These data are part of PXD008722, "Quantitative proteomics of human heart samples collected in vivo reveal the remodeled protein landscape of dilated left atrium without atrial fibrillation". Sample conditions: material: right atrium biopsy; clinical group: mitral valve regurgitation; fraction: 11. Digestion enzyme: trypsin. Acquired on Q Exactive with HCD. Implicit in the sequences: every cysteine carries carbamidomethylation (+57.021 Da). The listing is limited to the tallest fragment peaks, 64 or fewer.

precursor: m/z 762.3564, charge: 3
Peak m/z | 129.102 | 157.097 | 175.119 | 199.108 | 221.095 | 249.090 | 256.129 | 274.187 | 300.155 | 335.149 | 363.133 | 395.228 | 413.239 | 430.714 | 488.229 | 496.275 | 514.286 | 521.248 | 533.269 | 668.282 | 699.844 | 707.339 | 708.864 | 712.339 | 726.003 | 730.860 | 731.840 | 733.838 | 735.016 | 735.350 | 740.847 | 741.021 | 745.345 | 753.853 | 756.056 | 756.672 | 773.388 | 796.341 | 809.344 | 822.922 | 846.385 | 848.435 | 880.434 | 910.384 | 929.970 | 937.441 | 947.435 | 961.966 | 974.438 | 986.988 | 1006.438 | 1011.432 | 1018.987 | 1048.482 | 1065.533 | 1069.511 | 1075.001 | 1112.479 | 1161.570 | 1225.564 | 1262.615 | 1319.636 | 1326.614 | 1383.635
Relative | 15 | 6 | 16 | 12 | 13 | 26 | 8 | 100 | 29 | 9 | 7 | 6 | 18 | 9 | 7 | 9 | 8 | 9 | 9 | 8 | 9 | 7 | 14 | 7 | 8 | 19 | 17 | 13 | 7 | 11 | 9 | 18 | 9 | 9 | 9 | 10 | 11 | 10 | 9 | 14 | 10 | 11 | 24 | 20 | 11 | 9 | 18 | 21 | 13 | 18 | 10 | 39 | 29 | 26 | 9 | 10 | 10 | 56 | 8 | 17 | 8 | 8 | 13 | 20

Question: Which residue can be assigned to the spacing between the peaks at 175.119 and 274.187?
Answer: The difference is 99.068, which corresponds to valine (V), residue mass 99.068.

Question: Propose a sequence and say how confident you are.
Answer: M[+15.9949]TNYDVEHTIKKEM[+15.9949]SGDVR 99%

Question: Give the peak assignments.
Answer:
175.119 y1
221.095 a2
249.090 b2
274.187 y2
363.133 b3
533.269 y5
708.864 y12(2+)
741.021 prec-64(3+)
745.345 y7-64
756.672 prec-17(3+)
773.388 y13(2+)
809.344 y7
822.922 y14(2+)
848.435 y15-64(2+)
880.434 y15(2+)
929.970 y16-64(2+)
937.441 y8
961.966 y16(2+)
986.988 y17-64(2+)
1006.438 b17(2+)
1018.987 y17(2+)
1065.533 y9
1069.511 y18(2+)

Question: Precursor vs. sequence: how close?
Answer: Calculated m/z 762.3561 implies an error of +0.4 ppm.

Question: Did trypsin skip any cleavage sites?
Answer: 2 missed, following K11 and K12.

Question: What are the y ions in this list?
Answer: y1, y2, y5, y7, y8, y9, y12, y13, y14, y15, y16, y17 and y18.

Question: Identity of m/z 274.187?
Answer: Peak at m/z 274.187, assigned y2: the last 2 residues (VR), charge 1+.